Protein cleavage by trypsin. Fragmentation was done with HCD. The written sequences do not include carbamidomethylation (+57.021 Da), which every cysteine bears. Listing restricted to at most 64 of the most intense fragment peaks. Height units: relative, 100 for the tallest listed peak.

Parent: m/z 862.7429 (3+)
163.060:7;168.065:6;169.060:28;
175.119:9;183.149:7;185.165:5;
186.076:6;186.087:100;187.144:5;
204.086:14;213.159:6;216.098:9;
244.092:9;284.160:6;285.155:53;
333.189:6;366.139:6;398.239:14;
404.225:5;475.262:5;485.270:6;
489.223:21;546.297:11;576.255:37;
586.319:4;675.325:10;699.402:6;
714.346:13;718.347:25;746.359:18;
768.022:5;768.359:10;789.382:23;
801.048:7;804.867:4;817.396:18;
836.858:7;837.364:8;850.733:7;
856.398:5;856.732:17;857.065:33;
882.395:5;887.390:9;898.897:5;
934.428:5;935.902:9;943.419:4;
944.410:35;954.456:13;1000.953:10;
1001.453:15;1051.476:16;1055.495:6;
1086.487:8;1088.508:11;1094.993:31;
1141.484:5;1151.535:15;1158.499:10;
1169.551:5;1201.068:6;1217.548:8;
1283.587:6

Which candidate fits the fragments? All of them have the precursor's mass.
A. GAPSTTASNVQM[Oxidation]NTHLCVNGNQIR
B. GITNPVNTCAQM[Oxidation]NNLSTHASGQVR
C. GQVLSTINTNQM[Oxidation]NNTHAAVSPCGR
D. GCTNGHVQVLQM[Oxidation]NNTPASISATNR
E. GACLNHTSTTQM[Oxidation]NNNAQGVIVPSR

Answer: C

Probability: 99%
Annotated peaks: 186.087 b2, 285.155 b3, 576.255 y5, 944.410 y17++, 857.065 p-NH3+++, 1094.993 y20++, 169.060 b2-NH3, 489.223 y4, 746.359 y7, 817.396 y8, 856.732 p-H2O+++, 1051.476 y19++, 1151.535 y21++, 1001.453 y18++ 13C, 398.239 b4, 954.456 y9, 1000.953 y18++, 675.325 y6, 768.359 y21+++ 13C, 887.390 y16++, 175.119 y1, 216.098 internal-NT, 935.902 y17-NH3++, 1086.487 y20-NH3++, 837.364 y15++ 13C, 801.048 y22+++, 836.858 y15++, 1201.068 y22++, 284.160 internal-VSP, 1055.495 y10, 1283.587 y12, 485.270 b5, 213.159 internal-VL, 699.402 b7, 768.022 y21+++, 185.165 internal-VL-CO, 1169.551 y11, 586.319 b6, 804.867 y15-CH4SO++